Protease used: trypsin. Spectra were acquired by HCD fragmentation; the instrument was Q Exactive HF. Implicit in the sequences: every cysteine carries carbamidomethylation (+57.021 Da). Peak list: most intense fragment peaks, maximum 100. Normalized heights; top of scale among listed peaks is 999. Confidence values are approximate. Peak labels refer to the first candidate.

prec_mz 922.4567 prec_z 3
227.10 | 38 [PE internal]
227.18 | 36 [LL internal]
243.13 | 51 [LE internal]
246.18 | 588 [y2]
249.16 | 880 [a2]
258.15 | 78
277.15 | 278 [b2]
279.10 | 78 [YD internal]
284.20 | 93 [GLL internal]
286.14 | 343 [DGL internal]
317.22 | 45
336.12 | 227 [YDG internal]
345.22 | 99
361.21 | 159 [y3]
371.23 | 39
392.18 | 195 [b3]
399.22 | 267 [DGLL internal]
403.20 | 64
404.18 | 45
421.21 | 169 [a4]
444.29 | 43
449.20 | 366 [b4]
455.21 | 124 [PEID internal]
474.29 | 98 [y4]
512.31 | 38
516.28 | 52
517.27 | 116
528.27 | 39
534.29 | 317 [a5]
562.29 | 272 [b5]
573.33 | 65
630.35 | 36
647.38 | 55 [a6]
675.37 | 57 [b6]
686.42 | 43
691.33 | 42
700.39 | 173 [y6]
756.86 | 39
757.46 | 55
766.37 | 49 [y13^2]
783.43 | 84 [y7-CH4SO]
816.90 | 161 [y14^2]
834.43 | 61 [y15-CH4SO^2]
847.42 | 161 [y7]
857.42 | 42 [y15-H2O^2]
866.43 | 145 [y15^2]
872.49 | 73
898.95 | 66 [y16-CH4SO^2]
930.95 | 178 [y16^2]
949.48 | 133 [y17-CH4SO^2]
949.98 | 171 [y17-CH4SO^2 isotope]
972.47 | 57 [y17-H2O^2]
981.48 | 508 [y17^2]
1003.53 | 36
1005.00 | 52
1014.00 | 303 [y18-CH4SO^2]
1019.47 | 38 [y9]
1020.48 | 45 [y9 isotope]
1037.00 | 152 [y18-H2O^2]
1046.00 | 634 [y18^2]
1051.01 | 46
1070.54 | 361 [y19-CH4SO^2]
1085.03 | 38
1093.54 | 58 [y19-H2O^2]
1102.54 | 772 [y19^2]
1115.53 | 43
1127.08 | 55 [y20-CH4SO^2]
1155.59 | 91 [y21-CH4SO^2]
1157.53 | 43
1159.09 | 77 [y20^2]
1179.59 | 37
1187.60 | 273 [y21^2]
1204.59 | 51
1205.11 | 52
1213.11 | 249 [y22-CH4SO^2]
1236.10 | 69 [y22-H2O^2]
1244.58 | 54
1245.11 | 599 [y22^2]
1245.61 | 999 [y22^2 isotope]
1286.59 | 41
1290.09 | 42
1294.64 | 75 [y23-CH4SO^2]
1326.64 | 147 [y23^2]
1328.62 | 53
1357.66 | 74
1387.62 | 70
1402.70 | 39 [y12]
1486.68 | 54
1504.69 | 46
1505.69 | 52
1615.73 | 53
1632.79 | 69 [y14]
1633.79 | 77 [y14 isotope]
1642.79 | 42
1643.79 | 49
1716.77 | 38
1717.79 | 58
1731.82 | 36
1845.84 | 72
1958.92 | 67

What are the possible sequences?
IYDGLLETEVTEVQRGDM[Oxidation]PEIDVK
Conf.: 99%

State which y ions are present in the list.
y2, y3, y4, y6, y7, y9, y12, y13, y14, y15, y16, y17, y18, y19, y20, y21, y22 and y23.

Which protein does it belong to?
Phosphoenolpyruvate synthase (ppsA, Q0KA33), residues 465 to 488.

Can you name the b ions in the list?
b2, b3, b4, b5 and b6.

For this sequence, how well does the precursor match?
The theoretical value, m/z 922.4565, yields a relative error of +0.2 ppm.